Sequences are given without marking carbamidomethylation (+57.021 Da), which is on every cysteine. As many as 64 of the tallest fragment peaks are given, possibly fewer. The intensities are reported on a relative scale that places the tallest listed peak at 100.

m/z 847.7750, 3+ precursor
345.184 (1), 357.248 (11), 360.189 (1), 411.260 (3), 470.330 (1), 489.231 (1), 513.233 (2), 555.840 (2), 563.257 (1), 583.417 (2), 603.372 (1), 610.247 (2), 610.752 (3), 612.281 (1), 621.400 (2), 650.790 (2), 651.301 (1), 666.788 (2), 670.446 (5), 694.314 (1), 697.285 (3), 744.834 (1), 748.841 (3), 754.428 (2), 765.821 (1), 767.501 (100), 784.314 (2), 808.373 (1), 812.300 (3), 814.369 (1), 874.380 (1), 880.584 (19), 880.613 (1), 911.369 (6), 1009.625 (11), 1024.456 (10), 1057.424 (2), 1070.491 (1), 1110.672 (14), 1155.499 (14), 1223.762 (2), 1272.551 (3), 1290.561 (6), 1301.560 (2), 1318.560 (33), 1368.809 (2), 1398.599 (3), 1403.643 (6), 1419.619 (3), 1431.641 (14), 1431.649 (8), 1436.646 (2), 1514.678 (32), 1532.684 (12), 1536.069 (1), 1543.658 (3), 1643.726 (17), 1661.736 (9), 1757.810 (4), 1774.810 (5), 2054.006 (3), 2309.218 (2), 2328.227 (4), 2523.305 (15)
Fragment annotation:
y3: 357.248
internal LPSL: 411.260
y4: 470.330
y10(2+): 555.840
y5: 583.417
y11-18(2+): 603.372
y6: 670.446
y7: 767.501
b7: 812.300
y8: 880.584
b8: 911.369
y9: 1009.625
b9: 1024.456
y10: 1110.672
b10: 1155.499
y11: 1223.762
a11: 1290.561
b11: 1318.560
y12-18: 1368.809
a12: 1403.643
b12: 1431.649
b13-18: 1514.678
b13: 1532.684
b14-18: 1643.726
b14: 1661.736
b15: 1774.810
y20-18: 2309.218
First choice: VDTEDDHVLMYLTELPSLLPLK
Est. probability: 0.99
Competing matches: nothing close
PTMs: none
Formula: C115H185N25O37S
Precursor error: -2.1 ppm
Backbone bonds with an ion: 13 of 21
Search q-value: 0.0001
Neutral mass: 2540.303 Da

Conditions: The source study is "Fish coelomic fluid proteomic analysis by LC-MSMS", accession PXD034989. Peptides were produced with trypsin as the protease. The experiment used timsTOF Pro as its mass spectrometer.